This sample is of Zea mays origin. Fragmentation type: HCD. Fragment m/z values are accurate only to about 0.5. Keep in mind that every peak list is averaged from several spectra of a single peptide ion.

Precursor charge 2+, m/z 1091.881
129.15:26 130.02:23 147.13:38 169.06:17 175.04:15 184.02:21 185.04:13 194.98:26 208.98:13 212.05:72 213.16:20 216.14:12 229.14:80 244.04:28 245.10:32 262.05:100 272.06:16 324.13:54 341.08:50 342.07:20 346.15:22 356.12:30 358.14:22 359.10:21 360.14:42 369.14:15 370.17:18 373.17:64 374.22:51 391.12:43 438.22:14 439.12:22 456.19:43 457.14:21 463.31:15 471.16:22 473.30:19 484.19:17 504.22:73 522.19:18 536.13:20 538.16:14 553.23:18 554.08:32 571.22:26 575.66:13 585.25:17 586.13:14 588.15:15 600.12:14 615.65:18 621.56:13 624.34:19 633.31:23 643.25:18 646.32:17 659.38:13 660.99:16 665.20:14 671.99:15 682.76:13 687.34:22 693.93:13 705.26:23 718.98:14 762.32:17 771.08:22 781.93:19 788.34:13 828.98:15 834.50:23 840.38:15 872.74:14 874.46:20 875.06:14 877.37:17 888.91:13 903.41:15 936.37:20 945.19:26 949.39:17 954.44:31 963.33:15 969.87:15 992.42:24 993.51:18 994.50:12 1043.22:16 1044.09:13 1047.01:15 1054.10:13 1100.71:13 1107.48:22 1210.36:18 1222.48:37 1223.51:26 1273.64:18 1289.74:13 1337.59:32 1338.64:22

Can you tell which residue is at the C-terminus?
Lysine, written K.

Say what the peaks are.
y1 147.13
y2 262.05
y3 391.12
y4 504.22
y5 633.31
y6 762.32
y7 877.37
y8 992.42
y9 1107.48
y9^2 554.08
y10 1222.48
y11 1337.59
b2 229.14
b3 358.14
b4 473.30
b5 588.15
y1-H2O 129.15
y2-NH3 245.10
y3-H2O 373.17
b2-NH3 212.05
b3-NH3 341.08
b4-NH3 456.19
b5-NH3 571.22
y8 M+1 993.51
y10 M+1 1223.51
y11 M+1 1338.64

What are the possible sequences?
NNEDDEEDDDDDEEIEDK [99%]

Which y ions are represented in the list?
y1, y2, y3, y4, y5, y6, y7, y8, y9, y10 and y11.

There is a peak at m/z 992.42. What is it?
The peak at m/z 992.42 comes from y8, that is, the last 8 residues (DDEEIEDK), charge 1+.

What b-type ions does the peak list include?
b2, b3, b4 and b5.